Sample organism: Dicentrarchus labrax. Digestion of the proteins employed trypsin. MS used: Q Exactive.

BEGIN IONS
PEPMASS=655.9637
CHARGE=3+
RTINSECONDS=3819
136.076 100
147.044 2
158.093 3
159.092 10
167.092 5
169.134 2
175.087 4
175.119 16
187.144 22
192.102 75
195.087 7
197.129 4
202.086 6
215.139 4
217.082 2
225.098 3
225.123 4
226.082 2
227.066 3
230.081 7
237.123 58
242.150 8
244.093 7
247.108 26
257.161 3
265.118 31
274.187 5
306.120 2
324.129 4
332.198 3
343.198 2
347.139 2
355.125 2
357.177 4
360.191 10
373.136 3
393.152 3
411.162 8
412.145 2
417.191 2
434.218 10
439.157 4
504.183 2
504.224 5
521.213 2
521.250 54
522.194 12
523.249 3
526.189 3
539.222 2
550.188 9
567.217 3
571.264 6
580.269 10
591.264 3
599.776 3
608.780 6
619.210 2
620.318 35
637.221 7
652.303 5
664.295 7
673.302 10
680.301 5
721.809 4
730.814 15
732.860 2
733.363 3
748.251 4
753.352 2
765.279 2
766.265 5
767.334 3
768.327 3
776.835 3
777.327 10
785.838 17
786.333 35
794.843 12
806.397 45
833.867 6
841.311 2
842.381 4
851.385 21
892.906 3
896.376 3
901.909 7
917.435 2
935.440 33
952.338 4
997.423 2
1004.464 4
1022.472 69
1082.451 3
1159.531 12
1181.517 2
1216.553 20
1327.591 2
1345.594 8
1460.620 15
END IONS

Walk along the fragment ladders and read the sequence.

Charge 3+ and m/z 655.9637 put the neutral mass of the precursor at 1964.869 Da.

With water plus a proton (19.018) as the starting point, the y ladder from the C-terminus reads:
y1 175.119: +156.101 = R
y2 274.187: +99.068 = V
y3 434.218: +160.031 = C(+57.02)
y4 521.250: +87.032 = S
y5 620.318: +99.068 = V
y6 806.397: +186.079 = W
y7 935.440: +129.043 = E
y8 1022.472: +87.032 = S
y9 1159.531: +137.059 = H
y10 1216.553: +57.022 = G
y11 1345.594: +129.041 = E
y12 1460.620: +115.026 = D
Intact peptide (MH+) less the final y ion: 505.26 = an unresolved gap

Reading, N- to C-terminus: <gap 505.26>DEGHSEWVSC[+57.0215]VR (unresolved stretches are given as masses).

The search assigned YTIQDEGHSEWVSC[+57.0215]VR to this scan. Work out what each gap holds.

505.26: YTIQ, 505.254 by calculation
The peptide's calculated mass is 1964.869 Da.

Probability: 0.99
Identified fragments: 136.076 is immonium Y, 1022.472 is y8, 237.123 is a2, 521.250 is y4, 806.397 is y6, 786.333 is y13-NH3(2+), 620.318 is y5, 935.440 is y7, 265.118 is b2, 247.108 is b2-H2O, 187.144 is int(TI-CO), 851.385 is y14(2+), 1216.553 is y10, 785.838 is y13-H2O(2+), 175.119 is y1, 730.814 is y12(2+), 1460.620 is y12, 1159.531 is y9, 794.843 is y13(2+), 360.191 is b3-H2O, 673.302 is y11(2+), 159.092 is immonium W, 434.218 is y3, 580.269 is y9(2+), 242.150 is int(IQ), 1345.594 is y11, 411.162 is int(EGHS), 244.093 is int(QD), 195.087 is int(GH), 664.295 is y11-H2O(2+), 901.909 is y15(2+), 608.780 is y10(2+), 571.264 is y9-H2O(2+), 274.187 is y2, 504.224 is y4-NH3, 167.092 is int(GH-CO), 1004.464 is y8-H2O, 215.139 is int(TI), 721.809 is y12-H2O(2+), 842.381 is y14-H2O(2+), 439.157 is int(DEGH), 357.177 is int(IQD), 324.129 is int(EGH), 197.129 is int(TI-H2O), 158.093 is y1-NH3, 892.906 is y15-H2O(2+), 599.776 is y10-H2O(2+), 225.098 is int(HS), 373.136 is int(QDE), 257.161 is y2-NH3, 1327.591 is y11-H2O, 306.120 is int(EGH-H2O), 217.082 is int(SE), 417.191 is y3-NH3, 347.139 is int(VSC[+57.0215]), 917.435 is y7-H2O, 355.125 is int(QDE-H2O), 343.198 is int(TIQ)